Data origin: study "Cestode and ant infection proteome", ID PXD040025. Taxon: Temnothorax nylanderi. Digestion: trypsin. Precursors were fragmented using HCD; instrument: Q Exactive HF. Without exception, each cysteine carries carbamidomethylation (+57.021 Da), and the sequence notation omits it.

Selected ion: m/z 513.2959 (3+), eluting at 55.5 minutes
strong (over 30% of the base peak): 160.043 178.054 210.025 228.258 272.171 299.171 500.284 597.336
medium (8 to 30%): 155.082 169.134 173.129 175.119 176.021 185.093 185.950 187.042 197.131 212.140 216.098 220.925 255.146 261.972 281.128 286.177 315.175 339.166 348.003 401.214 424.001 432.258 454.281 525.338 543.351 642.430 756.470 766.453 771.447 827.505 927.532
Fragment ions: 175.119 y1 +R, 272.171 y2 +P, 401.214 y3 +E, 500.284 y4 +V, 597.336 y5 +P, 299.171 y5 2+, 543.351 b5, 756.470 b8 +VGG, 827.505 b9 +A, 255.146 y2-NH3, 525.338 b5-H2O
Assignment: KVTLTVGGANPVEPR, 99%
Molecular formula: C67H116N20O21; Calculated monoisotopic mass: 1536.8624 Da; Explained intensity: 37%; Backbone bonds with an ion: 8 of 14; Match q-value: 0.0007; Precursor neutral mass: 1536.866 Da